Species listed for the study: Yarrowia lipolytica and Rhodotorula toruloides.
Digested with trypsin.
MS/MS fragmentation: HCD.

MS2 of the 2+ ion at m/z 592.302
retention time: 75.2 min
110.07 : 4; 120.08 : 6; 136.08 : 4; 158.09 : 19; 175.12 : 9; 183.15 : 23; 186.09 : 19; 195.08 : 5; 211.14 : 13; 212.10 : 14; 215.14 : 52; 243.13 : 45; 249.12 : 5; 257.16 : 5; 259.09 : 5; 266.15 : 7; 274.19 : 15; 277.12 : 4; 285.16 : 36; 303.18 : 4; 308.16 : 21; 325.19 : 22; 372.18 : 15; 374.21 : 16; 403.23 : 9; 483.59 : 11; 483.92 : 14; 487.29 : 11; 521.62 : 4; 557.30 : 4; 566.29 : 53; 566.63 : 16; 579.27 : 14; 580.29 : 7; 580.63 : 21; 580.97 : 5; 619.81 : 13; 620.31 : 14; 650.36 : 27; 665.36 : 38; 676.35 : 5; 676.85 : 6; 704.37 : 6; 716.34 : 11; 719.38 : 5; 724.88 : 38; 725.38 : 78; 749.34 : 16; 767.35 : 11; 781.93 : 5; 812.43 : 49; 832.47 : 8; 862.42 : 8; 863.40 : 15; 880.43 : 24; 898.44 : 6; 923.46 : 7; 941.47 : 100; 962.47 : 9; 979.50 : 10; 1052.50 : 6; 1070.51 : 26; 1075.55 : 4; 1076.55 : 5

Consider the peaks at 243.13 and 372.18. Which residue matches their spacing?
The residue mass of glutamate (E) is 129.04, which matches the gap of 129.05.

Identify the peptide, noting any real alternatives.
LEEFVYEVR
How sure: 99%

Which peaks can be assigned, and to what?
175.12 is y1 +R | 274.19 is y2 +V | 403.23 is y3 +E | 566.29 is y4 +Y | 665.36 is y5 +V | 812.43 is y6 +F | 941.47 is y7 +E | 1070.51 is y8 +E | 243.13 is b2 +LE | 372.18 is b3 +E | 158.09 is y1-NH3 | 257.16 is y2-NH3 | 923.46 is y7-H2O | 1052.50 is y8-H2O | 215.14 is a2 | 249.12 is internal EF-CO | 259.09 is internal EE | 277.12 is internal EF | 120.08 is imm F | 136.08 is imm Y